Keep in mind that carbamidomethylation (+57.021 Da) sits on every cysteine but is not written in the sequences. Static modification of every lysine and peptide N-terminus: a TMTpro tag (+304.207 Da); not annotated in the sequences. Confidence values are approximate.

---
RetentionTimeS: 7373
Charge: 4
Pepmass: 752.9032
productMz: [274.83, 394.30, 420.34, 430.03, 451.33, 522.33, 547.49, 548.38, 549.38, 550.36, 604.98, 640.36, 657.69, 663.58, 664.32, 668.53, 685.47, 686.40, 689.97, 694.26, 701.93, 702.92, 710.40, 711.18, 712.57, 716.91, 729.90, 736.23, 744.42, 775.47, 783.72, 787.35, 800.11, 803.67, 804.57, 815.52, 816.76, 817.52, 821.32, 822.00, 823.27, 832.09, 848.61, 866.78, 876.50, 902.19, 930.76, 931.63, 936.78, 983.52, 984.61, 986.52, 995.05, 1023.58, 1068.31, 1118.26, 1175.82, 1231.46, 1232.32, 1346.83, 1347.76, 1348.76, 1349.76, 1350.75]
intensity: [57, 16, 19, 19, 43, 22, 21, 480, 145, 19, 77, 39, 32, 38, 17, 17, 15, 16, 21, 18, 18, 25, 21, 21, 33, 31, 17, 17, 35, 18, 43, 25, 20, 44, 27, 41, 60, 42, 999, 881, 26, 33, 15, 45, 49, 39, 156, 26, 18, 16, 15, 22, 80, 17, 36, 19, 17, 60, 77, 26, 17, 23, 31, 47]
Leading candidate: FSM(ox)PGFKGEGPEVDMNLPK
How sure: 85%
Close rivals: FSMPGFKGEGPEVDM(ox)NLPK (5%)
The peaks do not settle the modification site.
Calculated mass: 3007.5969 Da; Mass error: -4.4 ppm; Matched intensity: 19%; Bond coverage: 5 of 18; Source protein: Neuroblast differentiation-associated protein AHNAK (AHNAK, Q09666); Protein positions: 1518-1536; Protein's organism: Homo sapiens; Measured neutral mass: 3007.584 Da; Residues the ladder does not order: F1-K7, G8-E9, P11-L17
Peak assignments, taking the likeliest candidate: {"y2^2+": 274.83, "y1": 451.33, "y2": 548.38, "y2 iso1": 549.38, "b7^2+": 710.40, "b9^2+": 803.67, "b10^2+": 832.09, "y9": 1346.83, "y9 iso1": 1347.76}

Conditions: Origin (species): Homo sapiens. Experimental condition: strain: HEK293A; material: cells; extract: streptavidin pulldown of biotinylated proteins; multiplexed conditions: Galphaq(Q209L)-TurboID, Galphaq(wild type)-TurboID, TurboID-CaaX control. Proteins were digested with trypsin. Which instrument and fragmentation? Orbitrap Fusion and CID. Fragment masses are of low resolution, good to about 0.5 m/z.